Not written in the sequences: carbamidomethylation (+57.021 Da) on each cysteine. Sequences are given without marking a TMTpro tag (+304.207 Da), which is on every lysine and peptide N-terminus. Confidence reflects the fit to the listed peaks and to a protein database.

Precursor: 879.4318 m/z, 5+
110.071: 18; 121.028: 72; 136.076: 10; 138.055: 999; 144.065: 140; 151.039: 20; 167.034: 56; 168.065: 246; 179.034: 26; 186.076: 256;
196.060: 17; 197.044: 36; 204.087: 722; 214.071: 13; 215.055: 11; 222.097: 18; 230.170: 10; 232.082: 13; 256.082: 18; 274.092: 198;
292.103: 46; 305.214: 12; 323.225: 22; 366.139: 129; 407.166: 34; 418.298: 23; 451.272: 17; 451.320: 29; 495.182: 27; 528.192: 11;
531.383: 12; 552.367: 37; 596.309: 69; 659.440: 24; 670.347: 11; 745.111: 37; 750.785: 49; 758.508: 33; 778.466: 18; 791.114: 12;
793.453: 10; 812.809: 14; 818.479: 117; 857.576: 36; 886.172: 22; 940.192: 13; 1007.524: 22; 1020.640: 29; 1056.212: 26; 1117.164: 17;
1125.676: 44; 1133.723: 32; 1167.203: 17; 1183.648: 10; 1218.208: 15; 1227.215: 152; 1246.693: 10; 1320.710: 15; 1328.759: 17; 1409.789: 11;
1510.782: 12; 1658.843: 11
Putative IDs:
1. LLQVVYLHSNNITK plus an N-glycan near 2143 Da; its composition is open - 90%
Precursor neutral mass: 4392.123 Da
Fragment ions: 138.055 ox HexNAc fragment; 204.087 ox HexNAc; 186.076 ox HexNAc-H2O; 168.065 ox HexNAc-2H2O; 1227.215 Y1^2; 144.065 ox HexNAc fragment; 366.139 ox HexHexNAc; 818.479 Y1^3; 750.785 Y0^3; 1125.676 Y0^2; 552.367 y(2); 857.576 b(5); 758.508 b(4); 1133.723 b(7); 1020.640 b(6); 451.320 y(1); 659.440 b(3); 418.298 b(1); 886.172 Y2^3; 110.071 Imm-H; 1328.759 Y2^2; 940.192 Y3^3; 305.214 whole tag; 531.383 b(2); 1409.789 Y3^2; 528.192 ox Hex2HexNAc; 793.453 b(11)^2; 136.076 Imm-Y

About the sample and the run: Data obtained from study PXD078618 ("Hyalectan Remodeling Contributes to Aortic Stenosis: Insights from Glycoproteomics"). Source organism: Homo sapiens. The sample: material: aortic valve leaflet; extract: guanidine HCl extract, glycopeptide enriched (HILIC-Z); multiplexed groups: control valve, noncalcified and calcified regions of diseased valve, pooled reference. Proteolysis was carried out with trypsin. These are HCD spectra acquired on Orbitrap Ascend.